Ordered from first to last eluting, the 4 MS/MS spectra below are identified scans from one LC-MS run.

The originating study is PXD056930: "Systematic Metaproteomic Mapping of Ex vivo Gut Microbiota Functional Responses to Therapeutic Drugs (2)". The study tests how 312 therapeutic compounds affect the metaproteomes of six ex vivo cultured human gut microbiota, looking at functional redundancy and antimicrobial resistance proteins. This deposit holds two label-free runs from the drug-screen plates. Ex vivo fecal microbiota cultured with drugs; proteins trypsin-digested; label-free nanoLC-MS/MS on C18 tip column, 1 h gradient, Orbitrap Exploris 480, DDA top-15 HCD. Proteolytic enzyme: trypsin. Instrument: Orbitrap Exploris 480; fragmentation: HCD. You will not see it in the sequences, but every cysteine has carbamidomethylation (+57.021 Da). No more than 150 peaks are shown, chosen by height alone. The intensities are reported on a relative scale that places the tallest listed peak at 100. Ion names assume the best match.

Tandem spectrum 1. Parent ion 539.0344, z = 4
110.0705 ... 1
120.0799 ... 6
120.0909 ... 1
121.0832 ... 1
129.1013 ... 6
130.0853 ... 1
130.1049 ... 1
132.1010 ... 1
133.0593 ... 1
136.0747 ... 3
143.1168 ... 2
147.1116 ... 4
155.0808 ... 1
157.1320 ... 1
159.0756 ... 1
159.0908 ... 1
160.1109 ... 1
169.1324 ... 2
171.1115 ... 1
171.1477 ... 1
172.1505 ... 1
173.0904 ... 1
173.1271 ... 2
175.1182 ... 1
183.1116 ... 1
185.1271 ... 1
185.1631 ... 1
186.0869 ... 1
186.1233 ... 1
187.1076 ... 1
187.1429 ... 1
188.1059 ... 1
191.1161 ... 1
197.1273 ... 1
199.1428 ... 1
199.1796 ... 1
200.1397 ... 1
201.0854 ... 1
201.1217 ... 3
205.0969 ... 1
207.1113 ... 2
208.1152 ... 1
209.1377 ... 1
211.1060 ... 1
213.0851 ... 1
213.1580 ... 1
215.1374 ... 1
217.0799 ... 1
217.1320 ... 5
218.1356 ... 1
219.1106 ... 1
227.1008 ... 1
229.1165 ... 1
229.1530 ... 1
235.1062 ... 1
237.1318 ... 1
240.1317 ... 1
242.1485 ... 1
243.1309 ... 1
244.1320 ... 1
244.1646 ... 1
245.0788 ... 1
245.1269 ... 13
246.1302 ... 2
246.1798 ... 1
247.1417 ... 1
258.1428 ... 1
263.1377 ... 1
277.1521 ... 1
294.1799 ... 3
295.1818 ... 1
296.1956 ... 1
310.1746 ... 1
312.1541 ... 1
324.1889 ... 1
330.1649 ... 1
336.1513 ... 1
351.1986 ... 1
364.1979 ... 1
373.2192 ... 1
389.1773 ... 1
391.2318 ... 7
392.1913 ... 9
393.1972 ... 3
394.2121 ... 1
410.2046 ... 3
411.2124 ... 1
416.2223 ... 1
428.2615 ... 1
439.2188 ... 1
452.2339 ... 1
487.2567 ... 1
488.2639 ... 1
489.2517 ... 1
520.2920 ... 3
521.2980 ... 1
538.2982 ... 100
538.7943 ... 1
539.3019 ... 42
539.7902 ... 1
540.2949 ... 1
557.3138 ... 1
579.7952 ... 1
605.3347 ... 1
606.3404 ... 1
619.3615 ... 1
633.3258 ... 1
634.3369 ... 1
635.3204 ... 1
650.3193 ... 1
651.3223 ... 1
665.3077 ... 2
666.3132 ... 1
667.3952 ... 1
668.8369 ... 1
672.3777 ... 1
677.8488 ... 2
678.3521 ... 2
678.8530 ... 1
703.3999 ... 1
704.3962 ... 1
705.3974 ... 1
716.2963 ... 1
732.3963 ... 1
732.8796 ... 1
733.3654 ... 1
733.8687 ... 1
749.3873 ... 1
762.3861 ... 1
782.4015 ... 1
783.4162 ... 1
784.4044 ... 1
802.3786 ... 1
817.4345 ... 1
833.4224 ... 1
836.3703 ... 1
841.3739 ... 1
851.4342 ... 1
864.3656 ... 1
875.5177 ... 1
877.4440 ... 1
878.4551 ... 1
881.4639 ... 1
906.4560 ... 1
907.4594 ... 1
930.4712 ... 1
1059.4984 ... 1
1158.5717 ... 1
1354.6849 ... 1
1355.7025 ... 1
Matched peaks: y1 +K (147.1116) | y3 +YE (439.2188) | y5 +PE (665.3077) | y6 +H (802.3786) | y7 +K (930.4712) | y8 +E (1059.4984) | y9 +V (1158.5717) | y9^2 (579.7952) | y11 +PV (1354.6849) | y11^2 (677.8488) | y11^3 (452.2339) | y15^2 (906.4560) | b2 +EV (229.1165) | y1-H2O (129.1013) | y1-NH3 (130.0853) | y2-H2O (258.1428) | y11-H2O^2 (668.8369) | y12-H2O^2 (732.8796) | y12-NH3^2 (733.3654) | y14-NH3^2 (833.4224) | b2-H2O (211.1060) | b3-H2O (324.1889) | b8-H2O (878.4551) | a2 (201.1217) | imm H (110.0705) | imm Y (136.0747) | y1-H2O iso1 (130.1049) | y5 iso1 (666.3132) | y11^2 iso1 (678.3521) | y11^2 iso2 (678.8530) | y12-NH3^2 iso1 (733.8687)
Best match: EVLESIQPVVEKHPEYEK
Match probability: 0.99
Chemical formula: C97H153N23O32
Share of listed intensity explained: 12%
Bonds covered: 10 of 17
Stretches of unproven order: E1-V2, E4-Q7, P8-V9, P14-E15, Y16-E17

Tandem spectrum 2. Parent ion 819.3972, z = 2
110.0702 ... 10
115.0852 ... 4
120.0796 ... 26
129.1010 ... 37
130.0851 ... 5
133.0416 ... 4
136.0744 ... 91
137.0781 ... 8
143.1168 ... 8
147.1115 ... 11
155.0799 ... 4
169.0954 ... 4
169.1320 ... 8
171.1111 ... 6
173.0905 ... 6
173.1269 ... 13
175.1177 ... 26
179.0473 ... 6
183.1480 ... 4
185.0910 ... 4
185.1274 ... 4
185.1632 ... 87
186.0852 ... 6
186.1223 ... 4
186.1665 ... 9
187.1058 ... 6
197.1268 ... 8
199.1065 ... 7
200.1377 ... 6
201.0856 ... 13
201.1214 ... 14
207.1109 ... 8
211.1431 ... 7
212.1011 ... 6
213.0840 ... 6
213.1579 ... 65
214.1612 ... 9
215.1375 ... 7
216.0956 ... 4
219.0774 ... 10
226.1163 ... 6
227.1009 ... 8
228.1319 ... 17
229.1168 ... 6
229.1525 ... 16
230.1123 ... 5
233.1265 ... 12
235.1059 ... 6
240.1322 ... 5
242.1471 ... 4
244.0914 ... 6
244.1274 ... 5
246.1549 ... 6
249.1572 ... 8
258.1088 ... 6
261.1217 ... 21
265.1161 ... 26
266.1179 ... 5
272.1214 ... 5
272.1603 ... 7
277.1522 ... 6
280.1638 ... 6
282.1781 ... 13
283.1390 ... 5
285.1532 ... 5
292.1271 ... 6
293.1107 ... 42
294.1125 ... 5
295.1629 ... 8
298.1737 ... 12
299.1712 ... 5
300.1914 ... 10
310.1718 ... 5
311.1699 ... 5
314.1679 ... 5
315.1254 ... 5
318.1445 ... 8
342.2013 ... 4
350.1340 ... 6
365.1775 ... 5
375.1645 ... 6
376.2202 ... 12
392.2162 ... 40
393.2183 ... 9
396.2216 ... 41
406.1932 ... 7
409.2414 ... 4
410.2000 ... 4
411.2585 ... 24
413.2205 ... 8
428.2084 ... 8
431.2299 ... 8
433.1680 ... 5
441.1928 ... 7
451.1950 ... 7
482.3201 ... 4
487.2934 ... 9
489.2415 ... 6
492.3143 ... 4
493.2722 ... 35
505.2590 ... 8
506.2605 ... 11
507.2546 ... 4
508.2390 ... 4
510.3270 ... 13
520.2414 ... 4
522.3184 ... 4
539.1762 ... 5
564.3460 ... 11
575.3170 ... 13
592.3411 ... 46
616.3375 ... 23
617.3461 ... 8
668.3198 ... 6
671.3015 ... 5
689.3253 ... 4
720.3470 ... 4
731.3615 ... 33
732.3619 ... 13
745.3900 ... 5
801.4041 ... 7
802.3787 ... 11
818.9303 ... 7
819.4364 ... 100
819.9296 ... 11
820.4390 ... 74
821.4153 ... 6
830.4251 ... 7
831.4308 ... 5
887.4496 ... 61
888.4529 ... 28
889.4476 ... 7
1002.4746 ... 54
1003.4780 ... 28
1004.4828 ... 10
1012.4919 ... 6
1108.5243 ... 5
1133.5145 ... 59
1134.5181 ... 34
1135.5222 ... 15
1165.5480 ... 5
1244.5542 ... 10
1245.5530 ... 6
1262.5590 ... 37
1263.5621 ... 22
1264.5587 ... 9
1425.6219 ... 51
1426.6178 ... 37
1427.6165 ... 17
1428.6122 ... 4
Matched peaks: y1 +R (175.1177) | y2 +A (246.1549) | y4 +QL (487.2934) | y5 +E (616.3375) | y6 +D (731.3615) | y7 +V (830.4251) | y8 +G (887.4496) | y9 +D (1002.4746) | y10 +M (1133.5145) | y11 +E (1262.5590) | y12 +Y (1425.6219) | b2 +VL (213.1579) | b3 +Y (376.2202) | b4 +E (505.2590) | y11-H2O (1244.5542) | a2 (185.1632) | internal-LA (185.1274) | internal-QL (242.1471) | internal-LY-CO (249.1572) | internal-YE-CO (265.1161) | internal-DGV (272.1214) | internal-LY (277.1522) | internal-YE (293.1107) | internal-LYE (406.1932) | internal-YEMD (539.1762) | imm Y (136.0744) | imm Y iso1 (137.0781) | a2 iso1 (186.1665) | b2 iso1 (214.1612) | internal-YE-CO iso1 (266.1179) | internal-YE iso1 (294.1125) | y5 iso1 (617.3461) | y6 iso1 (732.3619) | y7 iso1 (831.4308) | y8 iso1 (888.4529) | y9 iso1 (1003.4780) | y9 iso2 (1004.4828) | y10 iso1 (1134.5181) | y10 iso2 (1135.5222) | y11-H2O iso1 (1245.5530) | y11 iso1 (1263.5621) | y11 iso2 (1264.5587) | y12 iso1 (1426.6178) | y12 iso2 (1427.6165) | y12 iso3 (1428.6122)
Best match: VLYEMDGVDEQLAR
Match probability: 0.99
Chemical formula: C70H112N18O25S
Share of listed intensity explained: 48%
Bonds covered: 11 of 13
Stretches of unproven order: V1-L2, Q11-L12

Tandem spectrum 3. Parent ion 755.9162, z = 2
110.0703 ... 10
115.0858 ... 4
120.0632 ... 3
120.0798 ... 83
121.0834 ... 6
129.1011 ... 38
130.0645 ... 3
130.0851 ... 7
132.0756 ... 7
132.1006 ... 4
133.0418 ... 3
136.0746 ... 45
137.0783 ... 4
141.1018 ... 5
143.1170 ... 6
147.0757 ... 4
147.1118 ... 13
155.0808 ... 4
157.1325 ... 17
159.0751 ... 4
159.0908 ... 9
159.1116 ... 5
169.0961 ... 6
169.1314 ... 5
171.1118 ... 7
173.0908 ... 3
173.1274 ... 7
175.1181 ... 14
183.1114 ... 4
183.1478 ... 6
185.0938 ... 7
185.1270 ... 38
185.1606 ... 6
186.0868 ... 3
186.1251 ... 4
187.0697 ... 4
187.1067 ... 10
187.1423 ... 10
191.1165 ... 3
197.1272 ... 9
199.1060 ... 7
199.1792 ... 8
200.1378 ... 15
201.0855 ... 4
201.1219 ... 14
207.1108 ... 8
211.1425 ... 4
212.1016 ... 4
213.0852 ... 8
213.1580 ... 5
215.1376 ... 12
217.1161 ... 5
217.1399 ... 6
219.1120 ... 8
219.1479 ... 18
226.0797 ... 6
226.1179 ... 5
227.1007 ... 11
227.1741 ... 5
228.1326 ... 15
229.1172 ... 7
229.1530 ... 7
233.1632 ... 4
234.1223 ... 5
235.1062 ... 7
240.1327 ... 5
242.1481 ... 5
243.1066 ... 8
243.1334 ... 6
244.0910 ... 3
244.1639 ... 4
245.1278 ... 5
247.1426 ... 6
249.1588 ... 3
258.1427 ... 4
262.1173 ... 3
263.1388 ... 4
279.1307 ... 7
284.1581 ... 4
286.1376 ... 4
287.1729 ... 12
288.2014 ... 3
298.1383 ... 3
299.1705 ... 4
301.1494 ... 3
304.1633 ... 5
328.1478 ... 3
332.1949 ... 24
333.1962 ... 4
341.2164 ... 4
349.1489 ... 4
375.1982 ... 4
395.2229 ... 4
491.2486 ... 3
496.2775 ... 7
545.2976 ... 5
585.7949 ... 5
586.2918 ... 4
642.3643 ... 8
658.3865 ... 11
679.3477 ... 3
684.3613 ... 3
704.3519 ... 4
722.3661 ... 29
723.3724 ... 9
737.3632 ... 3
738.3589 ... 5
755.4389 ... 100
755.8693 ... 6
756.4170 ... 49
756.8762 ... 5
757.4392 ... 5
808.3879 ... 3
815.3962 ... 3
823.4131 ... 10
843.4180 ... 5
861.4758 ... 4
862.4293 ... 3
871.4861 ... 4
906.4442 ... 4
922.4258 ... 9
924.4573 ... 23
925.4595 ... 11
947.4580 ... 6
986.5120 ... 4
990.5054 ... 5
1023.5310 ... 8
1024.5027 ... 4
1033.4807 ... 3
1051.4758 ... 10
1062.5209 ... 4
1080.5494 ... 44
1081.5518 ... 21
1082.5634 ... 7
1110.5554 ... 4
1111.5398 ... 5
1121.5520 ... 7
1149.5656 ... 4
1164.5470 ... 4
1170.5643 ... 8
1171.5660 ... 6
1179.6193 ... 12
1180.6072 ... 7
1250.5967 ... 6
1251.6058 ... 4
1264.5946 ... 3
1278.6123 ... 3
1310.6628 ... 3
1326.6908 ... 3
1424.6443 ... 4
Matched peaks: y1 +K (147.1118) | y3 +FT (395.2229) | y4 +T (496.2775) | y6 +PE (722.3661) | y7 +T (823.4131) | y8 +T (924.4573) | y9 +V (1023.5310) | y10 +G (1080.5494) | y11 +V (1179.6193) | y12 +F (1326.6908) | b2 +IA (185.1270) | b3 +F (332.1949) | y1-H2O (129.1011) | y1-NH3 (130.0851) | y6-H2O (704.3519) | y8-H2O (906.4442) | a2 (157.1325) | internal-GVT-H2O (240.1327) | internal-GVT (258.1427) | internal-FVG (304.1633) | internal-TPE (328.1478) | internal-AFVG (375.1982) | imm F (120.0798) | imm F iso1 (121.0834) | b3 iso1 (333.1962) | y6 iso1 (723.3724) | y8 iso1 (925.4595) | y10 iso1 (1081.5518) | y10 iso2 (1082.5634)
Best match: IAFVGVTTPETFTK
Match probability: 0.99
Chemical formula: C71H111N15O21
Share of listed intensity explained: 34%
Bonds covered: 10 of 13
Stretches of unproven order: I1-A2, P9-E10, F12-T13

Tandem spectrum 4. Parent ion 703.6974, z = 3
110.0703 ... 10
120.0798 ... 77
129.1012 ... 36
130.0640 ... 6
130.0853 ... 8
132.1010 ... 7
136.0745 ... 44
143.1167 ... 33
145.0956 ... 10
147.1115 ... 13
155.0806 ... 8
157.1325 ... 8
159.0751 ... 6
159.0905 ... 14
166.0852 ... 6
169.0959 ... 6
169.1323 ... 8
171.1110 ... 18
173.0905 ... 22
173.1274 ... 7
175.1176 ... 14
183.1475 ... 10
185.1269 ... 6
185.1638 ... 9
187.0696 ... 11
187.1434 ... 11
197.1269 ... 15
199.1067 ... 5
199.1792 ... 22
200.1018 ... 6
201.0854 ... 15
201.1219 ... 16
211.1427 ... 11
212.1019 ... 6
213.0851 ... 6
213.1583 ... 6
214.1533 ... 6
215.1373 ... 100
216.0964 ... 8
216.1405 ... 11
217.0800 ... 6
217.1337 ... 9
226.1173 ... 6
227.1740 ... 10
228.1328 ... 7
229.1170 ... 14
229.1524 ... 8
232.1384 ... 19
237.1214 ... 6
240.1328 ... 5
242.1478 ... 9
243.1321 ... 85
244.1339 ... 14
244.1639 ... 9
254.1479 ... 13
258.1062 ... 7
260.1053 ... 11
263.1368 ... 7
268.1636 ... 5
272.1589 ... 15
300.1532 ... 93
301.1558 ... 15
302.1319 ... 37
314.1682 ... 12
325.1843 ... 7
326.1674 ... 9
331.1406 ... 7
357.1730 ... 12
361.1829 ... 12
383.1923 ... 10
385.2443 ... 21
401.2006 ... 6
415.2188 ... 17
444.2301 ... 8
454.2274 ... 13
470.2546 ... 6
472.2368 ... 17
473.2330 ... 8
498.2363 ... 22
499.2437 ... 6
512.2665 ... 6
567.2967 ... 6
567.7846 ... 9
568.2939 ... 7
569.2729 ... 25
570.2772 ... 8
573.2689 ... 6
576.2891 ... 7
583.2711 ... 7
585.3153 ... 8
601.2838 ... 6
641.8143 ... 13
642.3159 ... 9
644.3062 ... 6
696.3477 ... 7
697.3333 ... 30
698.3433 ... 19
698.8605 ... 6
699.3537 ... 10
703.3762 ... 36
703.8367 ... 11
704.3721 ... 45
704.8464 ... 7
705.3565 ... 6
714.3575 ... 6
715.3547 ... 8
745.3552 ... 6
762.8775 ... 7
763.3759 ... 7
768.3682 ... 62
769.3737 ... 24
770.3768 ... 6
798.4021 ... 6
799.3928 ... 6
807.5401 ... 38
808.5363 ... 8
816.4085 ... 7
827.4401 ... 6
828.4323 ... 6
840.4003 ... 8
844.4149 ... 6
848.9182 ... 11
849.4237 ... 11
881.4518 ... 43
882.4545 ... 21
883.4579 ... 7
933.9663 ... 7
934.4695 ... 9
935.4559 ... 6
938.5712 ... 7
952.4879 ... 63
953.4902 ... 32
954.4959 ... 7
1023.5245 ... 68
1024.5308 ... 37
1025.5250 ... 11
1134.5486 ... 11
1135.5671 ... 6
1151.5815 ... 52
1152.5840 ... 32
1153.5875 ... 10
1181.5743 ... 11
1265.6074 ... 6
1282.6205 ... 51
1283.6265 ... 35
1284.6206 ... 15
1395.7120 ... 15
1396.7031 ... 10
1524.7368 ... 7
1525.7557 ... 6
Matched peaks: y1 +R (175.1176) | y2 +G (232.1384) | y3 +E (361.1829) | y4 +H (498.2363) | y5 +A (569.2729) | y6 +Q (697.3333) | y7 +A (768.3682) | y8 +L (881.4518) | y9 +A (952.4879) | y10 +A (1023.5245) | y10^2 (512.2665) | y11 +Q (1151.5815) | y11^2 (576.2891) | y12 +M (1282.6205) | y12^2 (641.8143) | y13 +I (1395.7120) | y14 +E (1524.7368) | y14^2 (762.8775) | y15^2 +A (798.4021) | y16^2 +T (848.9182) | y18^2 +GI (933.9663) | b2 +IE (243.1321) | b3 +G (300.1532) | b6 +ITA (585.3153) | b7 +E (714.3575) | b8 +I (827.4401) | y9-NH3 (935.4559) | y11-NH3 (1134.5486) | y11-NH3^2 (567.7846) | y16-NH3^2 (840.4003) | b7-H2O (696.3477) | a2 (215.1373) | a3 (272.1589) | internal-GI-CO (143.1167) | internal-TA-CO (145.0956) | internal-TA-H2O (155.0806) | internal-AL-CO (157.1325) | internal-EG-CO (159.0751) | internal-GI (171.1110) | internal-TA (173.0905) | internal-AL (185.1269) | internal-EG (187.0696) | internal-QA (200.1018) | internal-AE (201.0854) | internal-MQ (260.1053) | internal-TAE (302.1319) | internal-AEI (314.1682) | internal-MQA (331.1406) | internal-EGIT (401.2006) | imm H (110.0703) | a2 iso1 (216.1405) | b2 iso1 (244.1339) | b3 iso1 (301.1558) | y4 iso1 (499.2437) | y5 iso1 (570.2772) | y12^2 iso1 (642.3159) | y14^2 iso1 (763.3759) | y7 iso1 (769.3737) | y7 iso2 (770.3768) | y16^2 iso1 (849.4237) | y8 iso1 (882.4545) | y8 iso2 (883.4579) | y18^2 iso1 (934.4695) | y9 iso1 (953.4902) | y9 iso2 (954.4959) | y10 iso1 (1024.5308) | y10 iso2 (1025.5250) | y11 iso1 (1152.5840) | y11 iso2 (1153.5875) | y12 iso1 (1283.6265) | y12 iso2 (1284.6206)
Best match: IEGITAEIMQAALAQAHEGR
Match probability: 0.99
Chemical formula: C89H149N27O30S
Share of listed intensity explained: 61%
Bonds covered: 18 of 19
Stretches of unproven order: I1-E2